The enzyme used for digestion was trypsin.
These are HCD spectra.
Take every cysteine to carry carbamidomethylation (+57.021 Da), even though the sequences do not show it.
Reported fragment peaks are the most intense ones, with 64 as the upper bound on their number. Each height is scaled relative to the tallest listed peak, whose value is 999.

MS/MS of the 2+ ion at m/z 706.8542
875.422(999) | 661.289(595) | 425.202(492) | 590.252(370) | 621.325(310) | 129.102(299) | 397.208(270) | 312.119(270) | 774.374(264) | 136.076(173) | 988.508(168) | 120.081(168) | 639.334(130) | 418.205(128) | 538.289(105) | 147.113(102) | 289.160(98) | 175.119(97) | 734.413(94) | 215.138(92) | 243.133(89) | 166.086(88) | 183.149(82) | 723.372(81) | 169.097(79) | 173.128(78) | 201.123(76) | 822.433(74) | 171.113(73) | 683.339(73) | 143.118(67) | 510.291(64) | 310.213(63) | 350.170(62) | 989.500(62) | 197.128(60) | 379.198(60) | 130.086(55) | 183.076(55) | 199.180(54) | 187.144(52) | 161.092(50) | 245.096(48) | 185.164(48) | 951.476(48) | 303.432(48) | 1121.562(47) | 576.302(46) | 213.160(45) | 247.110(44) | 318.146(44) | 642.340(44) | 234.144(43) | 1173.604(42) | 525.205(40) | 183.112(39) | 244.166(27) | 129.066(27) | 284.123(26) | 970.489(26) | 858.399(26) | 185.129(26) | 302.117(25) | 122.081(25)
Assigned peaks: 129.066 is int(AG), 175.119 is y(1), 183.076 is b(2), 185.129 is int(IA), 187.144 is int(IT-CO), 197.128 is int(IT-H2O), 215.138 is int(IT), 243.133 is int(EL), 284.123 is a(3), 289.160 is y(2), 312.119 is b(3), 397.208 is a(4), 418.205 is y(3), 425.202 is b(4), 510.291 is a(5), 538.289 is b(5), 590.252 is y(5), 621.325 is b(6)-H2O, 639.334 is b(6), 661.289 is y(6), 734.413 is b(7)-H2O, 774.374 is y(7), 858.399 is y(8)-NH3, 875.422 is y(8), 970.489 is y(9)-H2O, 988.508 is y(9)
Match: [Gln->pyro-Glu]-QAELITIAGDENR (confidence 0.99)
Monoisotopic mass: 1411.6943 Da
Intensity explained: 65%
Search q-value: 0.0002
Neutral mass: 1411.694 Da
Order not fixed by the main ion series: Q1-A2, G9-D10